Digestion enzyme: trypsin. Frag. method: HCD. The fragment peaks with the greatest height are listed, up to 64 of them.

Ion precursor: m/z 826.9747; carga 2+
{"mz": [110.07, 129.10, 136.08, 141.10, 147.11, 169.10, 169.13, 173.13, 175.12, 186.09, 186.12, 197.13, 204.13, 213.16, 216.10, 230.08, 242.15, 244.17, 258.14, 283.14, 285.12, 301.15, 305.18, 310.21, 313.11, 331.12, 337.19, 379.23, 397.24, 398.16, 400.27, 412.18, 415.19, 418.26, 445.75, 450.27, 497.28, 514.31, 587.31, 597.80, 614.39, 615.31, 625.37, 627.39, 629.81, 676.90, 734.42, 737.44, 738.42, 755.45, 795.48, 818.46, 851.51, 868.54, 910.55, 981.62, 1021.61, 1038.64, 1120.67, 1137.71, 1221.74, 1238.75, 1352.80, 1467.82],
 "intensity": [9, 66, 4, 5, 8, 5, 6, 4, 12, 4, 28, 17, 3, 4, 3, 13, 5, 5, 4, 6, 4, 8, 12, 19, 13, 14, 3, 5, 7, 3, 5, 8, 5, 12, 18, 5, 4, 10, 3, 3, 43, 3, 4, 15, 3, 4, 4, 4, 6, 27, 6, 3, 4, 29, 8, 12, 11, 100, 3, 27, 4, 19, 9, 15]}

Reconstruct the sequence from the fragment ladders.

From precursor m/z 826.9747 and charge 2+, the neutral mass comes to 1651.935 Da.

y ladder as read from the C-terminus, with water plus a proton (19.018) as the base:
y1 147.11: +128.09 = K
y2 244.17: +97.06 = P
y3 400.27: +156.10 = R
y4 514.31: +114.04 = N
y5 627.39: +113.08 = L/I
y6 755.45: +128.06 = Q
y7 868.54: +113.09 = L/I
y8 981.62: +113.08 = L/I
y9 1038.64: +57.02 = G
y10 1137.71: +99.07 = V
y11 1238.75: +101.04 = T
y12 1352.80: +114.05 = N
y13 1467.82: +115.02 = perhaps D
From the final y ion to the full peptide (MH+): 185.12 = a gap that fits G + K (order open)

Starting from a proton (1.007), the b series reads from the N-terminus:
b2 186.12: +185.11 = a gap that fits G + K (order open)
b3 301.15: +115.03 = perhaps D
b4 415.19: +114.04 = N
b6 615.31: +200.12 = a gap that fits L/I + S, or T + V (order open)

Result: {185.11}{115.03}NTVGLLQLNRPK, incomplete where a mass is shown. L = Leu or Ile.

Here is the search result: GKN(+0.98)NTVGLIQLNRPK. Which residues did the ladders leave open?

GK weighs 185.116, for the gap of 185.11.
N(+0.98) weighs 115.027, for the gap of 115.03.
The peptide's calculated mass is 1651.937 Da.

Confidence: 0.99
Assigned peaks: 1038.64: y9, 129.10: y1-H2O, 868.54: y7, 186.12: b2, 1137.71: y10, 755.45: y6, 1238.75: y11, 1467.82: y13, 627.39: y5, 331.12: int. N(+0.98)NT, 313.11: int. N(+0.98)NT-H2O, 230.08: int. N(+0.98)N, 981.62: y8, 1021.61: y9-NH3, 514.31: y4, 1352.80: y12, 147.11: y1, 301.15: b3, 283.14: b3-H2O, 738.42: y6-NH3, 415.19: b4, 244.17: y2, 400.27: y3, 242.15: int. IQ, 169.10: b2-NH3, 258.14: int. TVG, 1221.74: y11-NH3, 851.51: y7-NH3, 676.90: y12++, 734.42: y13++, 497.28: y4-NH3, 1120.67: y10-NH3, 818.46: p-NH3++, 587.31: a6, 398.16: b4-NH3, 615.31: b6, 216.10: int. NT